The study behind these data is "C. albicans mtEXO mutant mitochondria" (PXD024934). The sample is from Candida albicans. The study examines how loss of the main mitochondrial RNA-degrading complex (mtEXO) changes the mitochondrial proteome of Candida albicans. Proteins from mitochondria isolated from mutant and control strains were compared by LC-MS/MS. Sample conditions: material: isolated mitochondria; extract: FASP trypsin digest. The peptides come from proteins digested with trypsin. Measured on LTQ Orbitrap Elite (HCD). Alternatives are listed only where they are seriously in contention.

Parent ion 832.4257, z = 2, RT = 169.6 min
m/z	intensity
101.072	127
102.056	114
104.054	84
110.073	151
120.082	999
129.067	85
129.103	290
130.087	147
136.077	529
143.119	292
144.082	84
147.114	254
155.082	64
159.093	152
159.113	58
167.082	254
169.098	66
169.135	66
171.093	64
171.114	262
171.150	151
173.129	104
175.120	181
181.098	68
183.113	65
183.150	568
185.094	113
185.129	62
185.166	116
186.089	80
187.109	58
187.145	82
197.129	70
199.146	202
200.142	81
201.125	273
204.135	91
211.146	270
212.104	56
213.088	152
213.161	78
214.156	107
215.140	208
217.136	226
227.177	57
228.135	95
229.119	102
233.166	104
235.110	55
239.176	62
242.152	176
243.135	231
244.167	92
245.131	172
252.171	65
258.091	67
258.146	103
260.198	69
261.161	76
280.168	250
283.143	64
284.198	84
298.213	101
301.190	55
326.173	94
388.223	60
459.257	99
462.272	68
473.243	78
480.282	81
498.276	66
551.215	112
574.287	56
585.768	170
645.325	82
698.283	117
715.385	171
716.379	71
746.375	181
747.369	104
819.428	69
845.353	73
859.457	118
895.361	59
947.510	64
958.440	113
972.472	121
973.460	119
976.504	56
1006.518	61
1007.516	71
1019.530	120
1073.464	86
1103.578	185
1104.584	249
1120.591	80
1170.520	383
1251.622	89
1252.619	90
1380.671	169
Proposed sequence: GLIPLPDLFFC[Carbamidomethyl]DEK [99%]
Modified residues: carbamidomethylation on C11
Calculated mass: 1662.8327 Da
Precursor mass error: +2.5 ppm
Explained intensity: 30%
Backbone bonds with an ion: 9 of 13
Source protein: Palmitoyltransferase PFA5 (PFA5, Q59NR8)
Position in protein: 94-107
Protein's organism: Candida albicans
Residues whose order the peaks leave open: G1-L2, P4-L5, C11-E13
Peak labels: imm. E (102.056), imm. F (120.082), y1-H2O (129.103), y1-NH3 (130.087), a2 (143.119), y1 (147.114), b2 (171.114), y2-H2O (258.146), b3 (284.198), internal-LPD (326.173), internal-PDLF (473.243), y4 (551.215), y9++ (585.768), y5 (698.283), y12++ (747.369), y6 (845.353), y7 (958.440), y8 (1073.464), y9 (1170.520), y11 (1380.671)